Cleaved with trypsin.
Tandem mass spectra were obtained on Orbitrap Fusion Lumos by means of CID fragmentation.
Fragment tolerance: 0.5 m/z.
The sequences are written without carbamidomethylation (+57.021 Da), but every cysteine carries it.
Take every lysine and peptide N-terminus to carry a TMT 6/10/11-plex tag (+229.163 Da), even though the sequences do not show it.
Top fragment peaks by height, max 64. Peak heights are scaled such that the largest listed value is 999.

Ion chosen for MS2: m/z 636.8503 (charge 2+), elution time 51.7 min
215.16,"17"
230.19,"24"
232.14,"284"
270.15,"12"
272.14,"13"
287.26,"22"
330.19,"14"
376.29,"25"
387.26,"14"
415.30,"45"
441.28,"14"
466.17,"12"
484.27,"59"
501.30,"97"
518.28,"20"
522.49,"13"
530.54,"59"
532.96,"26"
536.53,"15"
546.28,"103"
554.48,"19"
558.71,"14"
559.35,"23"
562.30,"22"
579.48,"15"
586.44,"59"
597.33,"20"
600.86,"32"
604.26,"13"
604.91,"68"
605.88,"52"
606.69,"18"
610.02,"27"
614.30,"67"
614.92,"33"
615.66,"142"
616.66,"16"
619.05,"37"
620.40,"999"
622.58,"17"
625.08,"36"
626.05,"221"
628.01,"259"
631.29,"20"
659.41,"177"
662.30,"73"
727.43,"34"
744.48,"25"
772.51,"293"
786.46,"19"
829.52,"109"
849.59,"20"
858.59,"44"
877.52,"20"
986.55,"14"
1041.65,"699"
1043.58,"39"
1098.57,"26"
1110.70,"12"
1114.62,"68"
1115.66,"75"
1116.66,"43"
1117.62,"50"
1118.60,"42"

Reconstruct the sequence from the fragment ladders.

Precursor record: m/z 636.8503 | charge 2+ | neutral mass 1271.686 Da.

Beginning at water plus a proton (19.018), read the y ions from the C-terminus:
y2 232.14: +213.12 = maybe G + R, or N + V; order not shown
y 501.30: +269.16 = maybe L/I + R; order not shown
y 614.30: +113.00 = L/I
y 727.43: +113.13 = L/I
y 858.59: +131.16 = M
Subtracting the last y ion from MH+: 414.10 = maybe A + N, or G + Q, after taking off the terminal +229.16; order not shown

Starting from a proton (1.007), the b series reads from the N-terminus:
b1 287.26: +286.25 = G with the terminal +229.16
b2 415.30: +128.04 = Q
b3 546.28: +130.98 = M
b4 659.41: +113.13 = L/I
b5 772.51: +113.10 = L/I
b6 829.52: +57.01 = G
b8 1041.65: +212.13 = maybe D + P, or L/I + V; order not shown
b9 1098.57: +56.92 = G
From the last b ion to the whole peptide (MH+ - H2O): 156.11 = R

Result: GQMLLG[212.13]GR, incomplete where a mass is shown. L is written for L/I.

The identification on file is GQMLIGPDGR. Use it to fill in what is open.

212.13: PD, 212.080 by calculation
Total: 1271.686 Da calculated, 1271.686 Da from the precursor.

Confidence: very high, 99%
Identified fragments: 232.14 (y2); 287.26 (b1); 415.30 (b2); 484.27 (y5-NH3); 501.30 (y5); 546.28 (b3); 597.33 (y6-NH3); 614.30 (y6); 628.01 (parent-H2O^2); 659.41 (b4); 727.43 (y7); 744.48 (a5); 772.51 (b5); 829.52 (b6); 858.59 (y8); 1041.65 (b8); 1098.57 (b9)